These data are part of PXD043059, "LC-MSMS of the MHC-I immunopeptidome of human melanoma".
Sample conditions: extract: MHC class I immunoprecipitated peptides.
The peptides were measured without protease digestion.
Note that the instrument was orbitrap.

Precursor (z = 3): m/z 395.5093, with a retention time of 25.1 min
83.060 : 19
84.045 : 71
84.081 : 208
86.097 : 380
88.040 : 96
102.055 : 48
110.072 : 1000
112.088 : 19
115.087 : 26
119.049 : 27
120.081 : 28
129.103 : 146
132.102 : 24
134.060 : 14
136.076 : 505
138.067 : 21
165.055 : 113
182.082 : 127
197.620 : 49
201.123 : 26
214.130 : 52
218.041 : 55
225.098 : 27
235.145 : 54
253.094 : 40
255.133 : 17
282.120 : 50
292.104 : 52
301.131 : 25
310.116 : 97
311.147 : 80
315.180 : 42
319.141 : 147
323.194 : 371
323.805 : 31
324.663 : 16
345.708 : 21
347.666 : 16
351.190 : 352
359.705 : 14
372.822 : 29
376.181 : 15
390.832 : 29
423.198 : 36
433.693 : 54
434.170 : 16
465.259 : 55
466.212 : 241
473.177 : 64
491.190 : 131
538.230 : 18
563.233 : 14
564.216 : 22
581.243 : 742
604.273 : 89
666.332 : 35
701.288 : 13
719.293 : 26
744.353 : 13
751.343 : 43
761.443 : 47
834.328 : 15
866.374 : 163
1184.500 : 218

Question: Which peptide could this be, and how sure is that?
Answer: RGHDDLGDHY
Est. probability: 0.99
Runners-up: none in contention

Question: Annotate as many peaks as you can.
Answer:
182.082: y1
319.141: y2
434.170: y3
491.190: y4
604.273: y5
834.328: y7
214.130: b2
351.190: b3
466.212: b4
581.243: b5
347.666: b6++
751.343: b7
376.181: b7++
866.374: b8
433.693: b8++
301.131: y2-H2O
473.177: y4-H2O
701.288: y6-H2O
225.098: b4-NH3++
563.233: b5-H2O
564.216: b5-NH3
282.120: b5-H2O++
323.194: a3
253.094: HD internal
310.116: GHD internal
423.198: LGDH internal
86.097: imm L/I
88.040: imm D
110.072: imm H
112.088: imm R-NH3
136.076: imm Y

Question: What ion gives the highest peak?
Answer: That's imm H at m/z 110.072, in other words the immonium ion of histidine.